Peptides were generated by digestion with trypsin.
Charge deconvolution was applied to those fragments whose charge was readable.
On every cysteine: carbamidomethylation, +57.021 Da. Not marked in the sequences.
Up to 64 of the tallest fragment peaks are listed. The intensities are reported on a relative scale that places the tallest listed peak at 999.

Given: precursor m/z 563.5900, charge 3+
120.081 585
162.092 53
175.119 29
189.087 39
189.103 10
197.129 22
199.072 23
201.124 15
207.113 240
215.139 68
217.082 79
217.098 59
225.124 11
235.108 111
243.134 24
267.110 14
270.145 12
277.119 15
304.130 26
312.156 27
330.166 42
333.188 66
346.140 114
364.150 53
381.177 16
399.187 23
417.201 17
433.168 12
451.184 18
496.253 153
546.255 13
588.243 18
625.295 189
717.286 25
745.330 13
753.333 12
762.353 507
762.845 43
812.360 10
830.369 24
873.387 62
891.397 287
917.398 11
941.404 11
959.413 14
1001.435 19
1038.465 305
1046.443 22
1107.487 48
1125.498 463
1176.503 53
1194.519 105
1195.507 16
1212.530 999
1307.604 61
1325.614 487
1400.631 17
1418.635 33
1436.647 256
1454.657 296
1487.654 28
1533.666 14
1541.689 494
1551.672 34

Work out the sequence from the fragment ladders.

The neutral mass calculated from the precursor m/z 563.5900 and charge 3+ is 1687.748 Da.

y ladder, read from the C-terminal end, beginning with water plus a proton (19.018):
y1 175.119: +156.101 = R
y3 333.188: +158.069 = a mass that would fit A + S, or G + T
y4 496.253: +163.065 = Y
y5 625.295: +129.042 = E
y6 762.353: +137.058 = H
y7 891.397: +129.044 = E
y8 1038.465: +147.068 = F
y9 1125.498: +87.033 = S
y10 1212.530: +87.032 = S
y11 1325.614: +113.084 = L/I
y12 1454.657: +129.043 = E
y13 1541.689: +87.032 = S
Last y ion to MH+: 147.07 = F

b ions in order from the N-terminus, measured from a proton (1.007):
b2 235.108: +234.101 = a mass that would fit A + Y, or F + S, or H + P
b3 364.150: +129.042 = E

Partial sequence: FSELSSFEHEY(158.069 Da)R. L = Leu or Ile.

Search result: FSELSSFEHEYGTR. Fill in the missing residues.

158.069 Da is GT, whose residues add up to 158.069.
Its calculated mass is 1687.748 Da, and the precursor gives 1687.748.

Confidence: very strong
Peak labels: 1212.530: y10 | 120.081: imm. F | 762.353: y6 | 1541.689: y13 | 1325.614: y11 | 1125.498: y9 | 1038.465: y8 | 1454.657: y12 | 891.397: y7 | 1436.647: y12-H2O | 207.113: a2 | 625.295: y5 | 496.253: y4 | 346.140: b3-H2O | 235.108: b2 | 1194.519: y10-H2O | 217.082: internal-SE | 215.139: internal-EL-CO | 333.188: y3 | 873.387: y7-H2O | 1307.604: y11-H2O | 217.098: b2-H2O | 364.150: b3 | 1107.487: y9-H2O | 330.166: internal-SEL | 189.087: internal-SE-CO | 175.119: y1 | 312.156: internal-SEL-H2O | 243.134: internal-EL | 199.072: internal-SE-H2O | 451.184: internal-SSFE | 417.201: internal-SELS | 1195.507: y10-NH3 | 201.124: internal-LS | 277.119: internal-FE | 267.110: internal-EH | 546.255: b5-H2O | 745.330: y6-NH3 | 225.124: internal-EL-H2O